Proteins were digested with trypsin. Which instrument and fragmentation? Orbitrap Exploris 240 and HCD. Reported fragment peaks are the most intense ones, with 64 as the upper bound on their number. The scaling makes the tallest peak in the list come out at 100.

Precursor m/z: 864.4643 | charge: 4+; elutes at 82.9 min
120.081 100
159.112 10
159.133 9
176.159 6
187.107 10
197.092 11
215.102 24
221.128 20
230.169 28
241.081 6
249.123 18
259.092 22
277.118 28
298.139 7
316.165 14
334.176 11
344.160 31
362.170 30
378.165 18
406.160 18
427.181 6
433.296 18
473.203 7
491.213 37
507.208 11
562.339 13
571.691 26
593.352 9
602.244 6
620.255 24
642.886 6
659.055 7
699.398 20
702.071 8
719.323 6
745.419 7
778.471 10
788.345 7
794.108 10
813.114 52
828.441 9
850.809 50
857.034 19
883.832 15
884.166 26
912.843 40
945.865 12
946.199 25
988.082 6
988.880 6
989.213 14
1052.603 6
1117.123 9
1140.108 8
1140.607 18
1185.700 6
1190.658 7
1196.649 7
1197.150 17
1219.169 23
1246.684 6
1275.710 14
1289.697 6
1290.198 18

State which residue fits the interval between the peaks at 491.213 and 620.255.
A difference of 129.042 is observed; it matches glutamate (E), residue mass 129.043.

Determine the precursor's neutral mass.
3453.828 Da; that is (m/z − 1.00728) times 4.

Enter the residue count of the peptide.
24 residues.

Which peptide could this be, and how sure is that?
[Acetyl]-ATFEEVSVLGFEEFDK[TMT6plex]AVK[TMT6plex]EHEGK[TMT6plex]
Estimated confidence: 0.99

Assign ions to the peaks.
y2 +GK[TMT6plex] 433.296
y3 +E 562.339
y4 +H 699.398
y5 +E 828.441
y6 +K[TMT6plex] 1185.700
y6 2+ 593.352
y7 2+ +V 642.886
y9 2+ +K[TMT6plex]A 857.034
y9 3+ 571.691
y11 2+ +FD 988.082
y11 3+ 659.055
y12 2+ +E 1052.603
y12 3+ 702.071
y13 2+ +E 1117.123
y14 2+ +F 1190.658
y14 3+ 794.108
y15 2+ +G 1219.169
y15 3+ 813.114
y16 2+ +L 1275.710
y16 3+ 850.809
y17 3+ +V 883.832
y18 3+ +S 912.843
y19 3+ +V 945.865
y20 3+ +E 988.880
b2 +[Acetyl]-AT 215.102
b3 +F 362.170
b4 +E 491.213
b5 +E 620.255
b6 +V 719.323
b2-H2O 197.092
b3-H2O 344.160
b4-H2O 473.203
b5-H2O 602.244
b7-H2O 788.345
a2 187.107
a3 334.176
int TF-CO 221.128
int EE-H2O 241.081
int TF 249.123
int EE 259.092
int FE 277.118
int TFE 378.165
int FEE 406.160
int TFEE 507.208
F immonium 120.081
intact tag 230.169
y17 3+ isotope 884.166
y19 3+ isotope 946.199
y20 3+ isotope 989.213

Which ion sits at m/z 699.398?
Ion: y4. m/z: 699.398. Corresponds to the last 4 residues (HEGK), charge 1+.

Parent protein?
Thioredoxin domain-containing protein 17 (Txndc17, Q9CQM5), residues 2 to 25.